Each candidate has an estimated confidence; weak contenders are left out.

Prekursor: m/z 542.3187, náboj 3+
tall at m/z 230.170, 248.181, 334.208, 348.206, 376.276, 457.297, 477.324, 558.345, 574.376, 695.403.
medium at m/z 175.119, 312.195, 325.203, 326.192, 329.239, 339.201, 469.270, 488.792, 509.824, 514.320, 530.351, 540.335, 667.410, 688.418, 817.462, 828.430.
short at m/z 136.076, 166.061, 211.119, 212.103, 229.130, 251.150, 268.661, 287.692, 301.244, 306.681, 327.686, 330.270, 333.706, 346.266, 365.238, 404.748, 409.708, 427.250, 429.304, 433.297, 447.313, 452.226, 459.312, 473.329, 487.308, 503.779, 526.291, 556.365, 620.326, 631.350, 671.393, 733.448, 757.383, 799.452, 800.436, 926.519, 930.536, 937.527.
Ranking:
1. (tmt)-VQTHLENPTK(tmt)	99%
Modified residues: a TMT 6/10/11-plex tag on the N-terminus and a TMT 6/10/11-plex tag on K10
Chemical formula: C66[13C]8H123N17[15N]2O21
Precursor mass error: -0.4 ppm
Explained intensity: 63%
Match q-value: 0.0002
Protein match: Microphthalmia-associated transcription factor (MITF, O75030)
Species: Homo sapiens
Ion assignments:
558.35 b3
230.17 whole tag
574.38 y3
348.21 b4^2
376.28 y1
457.30 b2
695.40 b4
477.32 y2
530.35 a3
540.34 b3-H2O
329.24 b1
688.42 y4
469.27 b6^2
817.46 y5
667.41 a4
339.20 b4-H2O^2
287.69 y3^2
251.15 int. HL
404.75 b5^2
799.45 y5-H2O
301.24 a1
212.10 int. NP
526.29 b7^2
937.53 b6
459.31 y2-H2O
556.37 y3-H2O
429.30 a2
800.44 y5-NH3
671.39 y4-NH3

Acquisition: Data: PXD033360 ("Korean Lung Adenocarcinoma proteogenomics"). The sample comes from Homo sapiens. The sample: material: lung tissue; clinical group: never-smoker lung adenocarcinoma without EGFR or ALK alteration; extract: tryptic peptides, high-pH reversed-phase fraction, global proteome; fraction: 19. Enzyme used for proteolysis: trypsin. The measurements used Q Exactive as the mass spectrometer and HCD for fragmentation.